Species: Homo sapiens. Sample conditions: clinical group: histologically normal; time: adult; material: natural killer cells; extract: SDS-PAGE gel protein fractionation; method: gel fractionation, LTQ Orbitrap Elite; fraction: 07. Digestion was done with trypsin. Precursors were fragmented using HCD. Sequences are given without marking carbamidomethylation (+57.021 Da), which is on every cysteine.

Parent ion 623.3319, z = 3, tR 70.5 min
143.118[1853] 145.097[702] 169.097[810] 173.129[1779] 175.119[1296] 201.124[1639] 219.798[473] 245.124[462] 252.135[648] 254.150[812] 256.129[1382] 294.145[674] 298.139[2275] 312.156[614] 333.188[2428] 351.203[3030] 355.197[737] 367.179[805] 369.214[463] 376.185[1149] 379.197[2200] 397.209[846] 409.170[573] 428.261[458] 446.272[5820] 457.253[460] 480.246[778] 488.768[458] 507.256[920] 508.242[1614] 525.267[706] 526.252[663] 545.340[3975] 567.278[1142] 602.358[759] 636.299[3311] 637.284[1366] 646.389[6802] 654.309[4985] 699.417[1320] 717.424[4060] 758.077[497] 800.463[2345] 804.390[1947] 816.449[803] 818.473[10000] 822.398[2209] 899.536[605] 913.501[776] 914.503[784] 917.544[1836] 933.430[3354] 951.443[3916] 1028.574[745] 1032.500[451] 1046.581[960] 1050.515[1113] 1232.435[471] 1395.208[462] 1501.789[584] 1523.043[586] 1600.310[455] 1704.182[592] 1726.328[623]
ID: QPAVEEPAEVTATVLASR
Confidence: 99%
Competing matches: none
Elemental formula: C80H134N22O29
Source protein: Intercellular adhesion molecule 3 (ICAM3, P32942)
Location: 164-181
Species: Homo sapiens
Observed mass: 1866.974 Da
Order taken from the database: Q1-E5, P7-A8, A16-S17
Peaks accounted for: 169.097 -> internal PA; 173.129 -> internal VT-CO; 175.119 -> y1; 201.124 -> internal VT; 245.124 -> y2-NH3; 298.139 -> internal EPA; 333.188 -> y3; 379.197 -> b4-NH3; 397.209 -> internal PAVE; 428.261 -> y4-H2O; 446.272 -> y4; 507.256 -> b5-H2O; 508.242 -> b5-NH3; 525.267 -> b5; 526.252 -> internal PAVEE; 545.340 -> y5; 636.299 -> b6-H2O; 637.284 -> b6-NH3; 646.389 -> y6; 654.309 -> b6; 699.417 -> y7-H2O; 717.424 -> y7; 800.463 -> y8-H2O; 804.390 -> b8-H2O; 818.473 -> y8; 822.398 -> b8; 899.536 -> y9-H2O; 917.544 -> y9; 933.430 -> b9-H2O; 951.443 -> b9; 1028.574 -> y10-H2O; 1032.500 -> b10-H2O; 1046.581 -> y10; 1050.515 -> b10